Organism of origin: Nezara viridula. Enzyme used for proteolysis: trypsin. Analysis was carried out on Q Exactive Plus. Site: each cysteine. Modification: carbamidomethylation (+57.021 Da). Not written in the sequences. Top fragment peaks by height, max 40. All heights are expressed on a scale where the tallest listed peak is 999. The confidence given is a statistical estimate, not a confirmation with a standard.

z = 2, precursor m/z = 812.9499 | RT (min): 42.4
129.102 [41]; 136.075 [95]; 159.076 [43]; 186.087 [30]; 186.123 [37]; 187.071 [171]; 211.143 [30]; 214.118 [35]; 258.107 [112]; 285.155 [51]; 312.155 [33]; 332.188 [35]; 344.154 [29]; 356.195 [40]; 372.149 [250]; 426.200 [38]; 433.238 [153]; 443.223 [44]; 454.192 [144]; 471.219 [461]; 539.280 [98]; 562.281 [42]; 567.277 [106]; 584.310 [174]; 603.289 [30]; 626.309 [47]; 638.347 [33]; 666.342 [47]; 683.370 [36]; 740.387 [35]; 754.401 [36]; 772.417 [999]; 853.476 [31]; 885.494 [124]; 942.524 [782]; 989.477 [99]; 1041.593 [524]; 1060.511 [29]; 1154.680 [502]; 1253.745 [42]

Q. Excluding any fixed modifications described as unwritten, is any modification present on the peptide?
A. None to report.

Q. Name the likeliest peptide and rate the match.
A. DAANVLVGIPLETGQK
Conf.: firm

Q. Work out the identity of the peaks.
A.
129.102  y1-H2O
159.076  a2
186.087  AN internal
186.123  NV-CO internal
187.071  b2
211.143  IP internal
214.118  NV internal
258.107  b3
285.155  ANV internal
332.188  y3
344.154  a4
356.195  AANV internal
372.149  b4
433.238  y4
443.223  a5
454.192  b5-NH3
471.219  b5
562.281  y5
567.277  b6-NH3
584.310  b6
626.309  PLETGQ internal
666.342  b7-NH3
683.370  b7
740.387  b8
754.401  y7-H2O
772.417  y7
853.476  b9
885.494  y8
942.524  y9
1041.593  y10
1154.680  y11
1253.745  y12